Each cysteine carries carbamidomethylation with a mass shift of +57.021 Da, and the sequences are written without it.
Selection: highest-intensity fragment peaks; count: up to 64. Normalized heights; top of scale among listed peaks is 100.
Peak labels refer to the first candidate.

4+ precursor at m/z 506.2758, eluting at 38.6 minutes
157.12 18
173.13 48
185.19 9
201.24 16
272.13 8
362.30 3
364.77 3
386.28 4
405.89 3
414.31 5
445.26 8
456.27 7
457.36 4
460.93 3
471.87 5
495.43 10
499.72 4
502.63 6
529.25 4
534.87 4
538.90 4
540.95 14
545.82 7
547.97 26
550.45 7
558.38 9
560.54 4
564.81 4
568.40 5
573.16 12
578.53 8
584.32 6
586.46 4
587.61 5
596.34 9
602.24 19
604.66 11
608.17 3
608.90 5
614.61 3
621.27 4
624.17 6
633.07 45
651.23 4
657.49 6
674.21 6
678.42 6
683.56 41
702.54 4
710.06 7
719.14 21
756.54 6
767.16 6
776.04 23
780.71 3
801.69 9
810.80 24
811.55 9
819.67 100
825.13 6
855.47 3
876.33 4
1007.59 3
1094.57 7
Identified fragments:
ion	m/z
y16^2	819.67
a2	173.13
y12^2	633.07
y13^2	683.56
y10^2	547.97
y16-H2O^2 or y16-NH3^2	810.80
y15^2	776.04
y14^2	719.14
b2	201.24
y16-H2O^3 or y16-NH3^3	540.95
y11^2	604.66
a6	558.38
b3	272.13
y10	1094.57
b7	657.49
y6	678.42
b6-H2O	568.40
b13^2	608.90
b6	586.46
y9	1007.59
y3	362.30
Best candidate: SIALSNATGLSSNKTSKSQK
Probability correct: 99%
Modifications: none; Calculated monoisotopic mass: 2021.0753 Da; Explained intensity: 62%; Bonds covered: 13 of 19; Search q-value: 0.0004; Source protein: Metabotropic glycine receptor (GPR158, A0A6J0U8M7); Protein positions: 1182-1201; Precursor neutral mass: 2021.074 Da; Residues the ladder does not order: S1-I2, S12-N13, T15-K17, S18-K20

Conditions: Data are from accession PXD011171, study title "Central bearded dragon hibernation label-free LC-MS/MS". Derived from Pogona vitticeps. The proteins underwent trypsin digestion. The experiment used Orbitrap Fusion Lumos as its mass spectrometer. The fragment scans are low resolution (about ±0.5 m/z).